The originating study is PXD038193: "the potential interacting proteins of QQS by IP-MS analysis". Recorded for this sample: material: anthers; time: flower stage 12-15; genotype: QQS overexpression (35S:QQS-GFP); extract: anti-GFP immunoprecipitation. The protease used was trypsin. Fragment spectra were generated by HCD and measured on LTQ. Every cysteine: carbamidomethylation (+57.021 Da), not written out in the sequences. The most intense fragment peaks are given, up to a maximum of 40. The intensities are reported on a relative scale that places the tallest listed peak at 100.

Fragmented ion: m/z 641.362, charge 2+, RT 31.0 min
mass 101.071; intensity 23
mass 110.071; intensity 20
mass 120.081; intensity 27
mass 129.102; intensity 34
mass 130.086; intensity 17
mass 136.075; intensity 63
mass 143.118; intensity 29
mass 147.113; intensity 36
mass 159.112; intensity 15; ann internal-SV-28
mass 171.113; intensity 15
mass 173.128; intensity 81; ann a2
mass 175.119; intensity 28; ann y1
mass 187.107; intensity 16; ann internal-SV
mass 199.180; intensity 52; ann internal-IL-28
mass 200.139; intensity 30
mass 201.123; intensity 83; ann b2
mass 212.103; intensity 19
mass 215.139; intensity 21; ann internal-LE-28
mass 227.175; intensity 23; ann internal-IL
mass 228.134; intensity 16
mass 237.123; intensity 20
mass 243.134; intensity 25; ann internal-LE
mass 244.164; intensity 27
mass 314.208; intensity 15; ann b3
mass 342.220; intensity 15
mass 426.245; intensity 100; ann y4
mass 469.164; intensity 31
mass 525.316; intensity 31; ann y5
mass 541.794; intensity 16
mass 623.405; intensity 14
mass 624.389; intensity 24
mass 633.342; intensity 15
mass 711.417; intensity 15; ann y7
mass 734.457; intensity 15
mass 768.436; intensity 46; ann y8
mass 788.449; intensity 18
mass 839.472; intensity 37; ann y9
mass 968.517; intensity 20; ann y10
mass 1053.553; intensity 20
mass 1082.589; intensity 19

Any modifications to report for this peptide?
No modifications to list.

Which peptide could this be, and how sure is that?
SILEAGSVVPPGR
Posterior probability: 99%